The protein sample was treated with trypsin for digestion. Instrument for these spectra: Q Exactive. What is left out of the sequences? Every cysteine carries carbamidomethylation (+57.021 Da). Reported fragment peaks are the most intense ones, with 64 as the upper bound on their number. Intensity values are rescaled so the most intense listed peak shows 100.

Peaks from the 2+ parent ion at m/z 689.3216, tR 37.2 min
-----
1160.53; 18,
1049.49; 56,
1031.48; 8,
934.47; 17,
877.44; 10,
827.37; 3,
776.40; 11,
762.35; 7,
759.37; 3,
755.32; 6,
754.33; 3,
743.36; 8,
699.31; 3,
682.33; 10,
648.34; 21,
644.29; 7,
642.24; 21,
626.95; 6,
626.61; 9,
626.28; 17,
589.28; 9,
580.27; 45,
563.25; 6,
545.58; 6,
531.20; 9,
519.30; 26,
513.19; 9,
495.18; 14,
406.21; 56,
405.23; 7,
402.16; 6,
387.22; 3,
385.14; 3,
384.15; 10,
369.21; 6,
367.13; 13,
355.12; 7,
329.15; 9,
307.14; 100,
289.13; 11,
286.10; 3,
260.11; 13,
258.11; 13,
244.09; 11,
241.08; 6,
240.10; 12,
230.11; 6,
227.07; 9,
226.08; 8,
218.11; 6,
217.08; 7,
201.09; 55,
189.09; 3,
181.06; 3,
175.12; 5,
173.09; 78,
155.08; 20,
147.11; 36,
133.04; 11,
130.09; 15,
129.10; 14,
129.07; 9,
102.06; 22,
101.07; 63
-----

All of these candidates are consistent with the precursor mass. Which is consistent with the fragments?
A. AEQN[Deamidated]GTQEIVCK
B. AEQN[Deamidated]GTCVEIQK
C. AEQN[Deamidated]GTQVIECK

Best fit: A
Series b and y, matched ions: 12 for A, 8 for B and 10 for C.

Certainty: 99%
Interpreted peaks: 101.07 (imm Q), 102.06 (imm E), 129.10 (y1-18), 130.09 (y1-17), 133.04 (imm C(cam)), 147.11 (y1), 173.09 (a2), 201.09 (b2), 230.11 (internal-TQ), 240.10 (internal-EQ-18), 244.09 (internal-QN[Deamidated]), 258.11 (internal-EQ), 260.11 (internal-VC), 289.13 (y2-18), 307.14 (y2), 329.15 (b3), 402.16 (internal-QN[Deamidated]GT), 406.21 (y3), 519.30 (y4), 580.27 (y10-18^2), 589.28 (y10^2), 648.34 (y5), 759.37 (y6-17), 776.40 (y6), 877.44 (y7), 934.47 (y8), 1031.48 (y9-18), 1049.49 (y9), 1160.53 (y10-17)